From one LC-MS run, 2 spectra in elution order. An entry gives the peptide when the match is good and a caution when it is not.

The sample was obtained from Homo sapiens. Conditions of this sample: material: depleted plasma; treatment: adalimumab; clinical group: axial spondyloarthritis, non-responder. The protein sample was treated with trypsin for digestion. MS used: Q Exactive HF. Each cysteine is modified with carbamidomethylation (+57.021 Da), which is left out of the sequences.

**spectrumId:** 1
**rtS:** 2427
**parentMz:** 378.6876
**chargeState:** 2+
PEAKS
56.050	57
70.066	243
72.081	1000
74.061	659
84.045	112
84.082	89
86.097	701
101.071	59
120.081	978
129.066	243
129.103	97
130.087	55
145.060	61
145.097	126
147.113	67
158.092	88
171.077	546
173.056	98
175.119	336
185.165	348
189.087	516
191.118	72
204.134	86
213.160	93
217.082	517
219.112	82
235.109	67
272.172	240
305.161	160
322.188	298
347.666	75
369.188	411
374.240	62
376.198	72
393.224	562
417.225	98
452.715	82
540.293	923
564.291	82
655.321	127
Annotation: no assignments
Interpretation: no confident match

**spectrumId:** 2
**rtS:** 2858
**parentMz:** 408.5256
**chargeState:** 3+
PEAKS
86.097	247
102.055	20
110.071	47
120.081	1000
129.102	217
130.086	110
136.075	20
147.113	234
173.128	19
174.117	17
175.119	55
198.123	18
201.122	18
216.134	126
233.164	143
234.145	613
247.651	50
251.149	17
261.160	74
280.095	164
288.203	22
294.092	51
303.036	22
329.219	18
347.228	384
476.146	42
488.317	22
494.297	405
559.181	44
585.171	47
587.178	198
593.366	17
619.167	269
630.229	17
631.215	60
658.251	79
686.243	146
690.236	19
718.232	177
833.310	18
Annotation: no assignments
Interpretation: unassigned